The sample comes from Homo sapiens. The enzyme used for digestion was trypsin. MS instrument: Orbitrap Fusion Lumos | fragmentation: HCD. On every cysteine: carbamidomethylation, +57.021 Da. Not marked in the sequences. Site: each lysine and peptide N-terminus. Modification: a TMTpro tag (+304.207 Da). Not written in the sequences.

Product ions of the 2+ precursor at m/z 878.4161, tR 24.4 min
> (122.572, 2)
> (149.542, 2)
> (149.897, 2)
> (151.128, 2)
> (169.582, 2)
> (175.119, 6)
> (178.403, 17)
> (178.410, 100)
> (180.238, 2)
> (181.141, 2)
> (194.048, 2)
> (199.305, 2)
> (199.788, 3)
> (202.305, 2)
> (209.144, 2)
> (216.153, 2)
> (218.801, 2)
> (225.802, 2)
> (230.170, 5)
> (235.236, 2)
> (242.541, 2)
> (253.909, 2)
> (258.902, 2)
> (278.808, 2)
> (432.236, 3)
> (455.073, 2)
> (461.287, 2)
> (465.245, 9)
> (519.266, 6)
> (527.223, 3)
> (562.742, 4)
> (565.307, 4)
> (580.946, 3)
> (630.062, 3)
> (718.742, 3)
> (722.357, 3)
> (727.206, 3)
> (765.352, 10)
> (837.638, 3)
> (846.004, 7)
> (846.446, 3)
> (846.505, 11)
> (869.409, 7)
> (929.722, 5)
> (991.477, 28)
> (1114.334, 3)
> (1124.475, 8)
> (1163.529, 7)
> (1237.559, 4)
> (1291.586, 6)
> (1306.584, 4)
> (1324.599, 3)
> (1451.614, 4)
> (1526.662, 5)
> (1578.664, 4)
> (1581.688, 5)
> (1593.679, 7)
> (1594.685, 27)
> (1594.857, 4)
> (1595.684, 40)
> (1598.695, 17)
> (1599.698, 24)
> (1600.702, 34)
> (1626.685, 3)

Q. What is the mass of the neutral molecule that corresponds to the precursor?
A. Using (m/z − 1.00728) × 2, the mass is 1754.818 Da.

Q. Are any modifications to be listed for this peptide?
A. Negative.

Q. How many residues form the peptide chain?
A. Its length is 13 residues.

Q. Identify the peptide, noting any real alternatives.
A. CQGDCAGALSWAR
Probability: 99%

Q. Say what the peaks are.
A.
- y1, 175.119
- y3, 432.236
- b1, 465.245
- y4, 519.266
- a2, 565.307
- b4, 765.352
- parent-18^2, 869.409
- y9, 991.477
- b8, 1124.475
- y11, 1163.529
- b9, 1237.559
- y12, 1291.586
- b10-18, 1306.584
- b10, 1324.599

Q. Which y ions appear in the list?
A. y1, y3, y4, y9, y11 and y12.

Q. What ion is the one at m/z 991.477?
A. Ion: y9. m/z: 991.477. Corresponds to the last 9 residues (CAGALSWAR), charge 1+.

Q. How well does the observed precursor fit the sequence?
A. m/z calculated: 878.4149. Resulting error: +1.3 ppm.

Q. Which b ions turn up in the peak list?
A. b1, b4, b8, b9 and b10.